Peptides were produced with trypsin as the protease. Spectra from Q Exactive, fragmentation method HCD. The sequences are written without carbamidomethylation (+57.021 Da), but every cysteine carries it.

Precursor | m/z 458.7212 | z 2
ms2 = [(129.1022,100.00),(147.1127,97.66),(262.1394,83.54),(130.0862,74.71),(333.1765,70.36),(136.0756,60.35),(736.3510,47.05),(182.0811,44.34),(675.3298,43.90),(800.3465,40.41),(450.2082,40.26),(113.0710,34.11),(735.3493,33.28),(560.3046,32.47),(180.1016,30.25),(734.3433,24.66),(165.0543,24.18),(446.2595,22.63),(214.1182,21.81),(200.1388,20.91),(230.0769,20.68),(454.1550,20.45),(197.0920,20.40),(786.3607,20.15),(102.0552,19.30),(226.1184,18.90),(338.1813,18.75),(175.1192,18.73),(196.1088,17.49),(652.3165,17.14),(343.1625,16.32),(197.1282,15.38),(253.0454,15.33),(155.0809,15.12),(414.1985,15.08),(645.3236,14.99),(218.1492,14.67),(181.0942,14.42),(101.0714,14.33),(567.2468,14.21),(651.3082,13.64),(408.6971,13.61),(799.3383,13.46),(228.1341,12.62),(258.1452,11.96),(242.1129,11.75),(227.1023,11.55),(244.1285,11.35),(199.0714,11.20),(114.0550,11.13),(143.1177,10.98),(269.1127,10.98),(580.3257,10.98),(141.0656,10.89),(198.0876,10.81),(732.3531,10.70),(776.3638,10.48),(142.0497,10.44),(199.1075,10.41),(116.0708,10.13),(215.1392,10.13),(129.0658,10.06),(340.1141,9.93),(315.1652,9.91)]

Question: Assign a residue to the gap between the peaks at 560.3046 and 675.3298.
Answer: They sit 115.0252 apart, and that matches aspartate (D) (residue mass 115.0269).

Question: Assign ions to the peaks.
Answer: 147.1127 (y1) | 262.1394 (y2) | 333.1765 (y3) | 446.2595 (y4) | 560.3046 (y5) | 675.3298 (y6) | 141.0656 (b1) | 242.1129 (b2) | 129.1022 (y1-18) | 130.0862 (y1-17) | 244.1285 (y2-18) | 315.1652 (y3-18) | 340.1141 (b3-17) | 454.1550 (b4-17) | 113.0710 (a1) | 214.1182 (a2) | 450.2082 (precursor-17^2) | 343.1625 (internal-DNL) | 414.1985 (internal-DNLA)

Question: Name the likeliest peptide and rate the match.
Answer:
1. (+26)-NTDNLADK (prob. 0.85)
2. anything else (prob. 0.15)

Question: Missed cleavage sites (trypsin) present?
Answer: Zero.

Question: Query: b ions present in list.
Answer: b1 and b2.